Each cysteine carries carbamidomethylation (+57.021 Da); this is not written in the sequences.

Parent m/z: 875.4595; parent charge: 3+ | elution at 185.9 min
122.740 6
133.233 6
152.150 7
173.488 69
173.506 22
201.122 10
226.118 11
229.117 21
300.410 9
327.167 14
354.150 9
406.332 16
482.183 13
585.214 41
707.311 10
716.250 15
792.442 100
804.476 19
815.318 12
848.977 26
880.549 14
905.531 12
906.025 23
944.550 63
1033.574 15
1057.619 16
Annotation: {"b6": 585.214, "b7": 716.250, "y14^2": 792.442, "b8": 815.318, "y15^2": 848.977, "y16^2": 905.531}
Best match: (-17.03)-QSGVDDMVLLPQITEDAIVSNLRK 60%

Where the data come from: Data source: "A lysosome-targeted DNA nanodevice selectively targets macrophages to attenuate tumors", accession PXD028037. Species: Mus musculus. Proteolytic enzyme: trypsin. The mass spectrometer used was Orbitrap Fusion Lumos, with HCD as the fragmentation method.